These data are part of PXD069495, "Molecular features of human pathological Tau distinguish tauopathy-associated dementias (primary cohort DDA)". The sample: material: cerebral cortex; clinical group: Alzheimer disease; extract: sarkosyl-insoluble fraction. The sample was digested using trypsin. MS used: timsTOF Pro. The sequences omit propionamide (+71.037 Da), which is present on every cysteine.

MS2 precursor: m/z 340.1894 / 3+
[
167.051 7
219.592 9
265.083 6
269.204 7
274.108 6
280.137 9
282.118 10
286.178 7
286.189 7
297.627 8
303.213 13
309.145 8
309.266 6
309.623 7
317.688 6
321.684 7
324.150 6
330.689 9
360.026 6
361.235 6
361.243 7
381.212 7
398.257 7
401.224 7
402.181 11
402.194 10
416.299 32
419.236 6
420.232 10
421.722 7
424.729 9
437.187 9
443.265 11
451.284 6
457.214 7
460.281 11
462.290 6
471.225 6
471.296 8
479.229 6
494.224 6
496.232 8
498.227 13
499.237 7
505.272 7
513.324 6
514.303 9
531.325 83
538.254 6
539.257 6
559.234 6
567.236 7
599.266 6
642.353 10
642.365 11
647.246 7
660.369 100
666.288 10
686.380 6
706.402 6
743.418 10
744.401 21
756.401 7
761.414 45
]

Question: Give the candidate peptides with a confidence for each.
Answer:
- GLSTEDLKR, 99%

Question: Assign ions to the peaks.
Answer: 303.21 -> y2, 416.30 -> y3, 531.33 -> y4, 660.37 -> y5, 330.69 -> y5 2+, 761.41 -> y6, 381.21 -> y6 2+, 424.73 -> y7 2+, 286.19 -> y2-NH3, 514.30 -> y4-NH3, 642.35 -> y5-H2O, 321.68 -> y5-H2O 2+

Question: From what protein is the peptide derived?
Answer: Peripheral plasma membrane protein CASK (CASK, O14936), residues 53 to 61.